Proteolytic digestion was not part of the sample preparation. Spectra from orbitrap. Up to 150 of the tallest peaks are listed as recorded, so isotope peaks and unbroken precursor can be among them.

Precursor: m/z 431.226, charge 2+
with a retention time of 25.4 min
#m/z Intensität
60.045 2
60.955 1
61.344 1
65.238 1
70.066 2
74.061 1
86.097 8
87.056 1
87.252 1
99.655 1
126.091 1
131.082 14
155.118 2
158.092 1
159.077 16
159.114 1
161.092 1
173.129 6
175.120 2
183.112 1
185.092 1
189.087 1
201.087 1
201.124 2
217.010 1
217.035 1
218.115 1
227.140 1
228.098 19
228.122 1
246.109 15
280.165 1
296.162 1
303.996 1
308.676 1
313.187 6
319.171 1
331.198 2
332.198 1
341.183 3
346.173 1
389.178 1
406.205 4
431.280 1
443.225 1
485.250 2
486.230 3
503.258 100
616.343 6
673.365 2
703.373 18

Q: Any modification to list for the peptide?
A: No reportable modification.

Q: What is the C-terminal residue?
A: R, that is, arginine.

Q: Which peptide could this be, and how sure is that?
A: SASLPSSGR
Match confidence: almost certain, 99%

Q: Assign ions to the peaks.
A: a1+ at 60.05; imm(P) at 70.07; imm(L/I) at 86.10; a2+ at 131.08; y1-NH3+ at 158.09; b2+ at 159.08; int. SL-CO at 173.13; y1+ at 175.12; int. SL-H2O at 183.11; int. PS at 185.09; int. SL at 201.12; a3+ at 218.12; b3-H2O+ at 228.10; b3+ at 246.11; y6++ at 308.68; y3+ at 319.17; b4-H2O+ at 341.18; y4-NH3+ at 389.18; y4+ at 406.21; y5-H2O+ at 485.25; y5-NH3+ at 486.23; y5+ at 503.26; y6+ at 616.34; y7+ at 703.37

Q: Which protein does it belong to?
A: BAG family molecular chaperone regulator 3 (BAG3, O95817), residues 185 to 193.

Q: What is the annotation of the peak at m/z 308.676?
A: The peak at m/z 308.676 is y6++: the last 6 residues (LPSSGR), charge 2+.

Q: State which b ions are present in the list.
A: b2 and b3.

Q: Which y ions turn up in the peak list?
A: y1, y3, y4, y5, y6 and y7.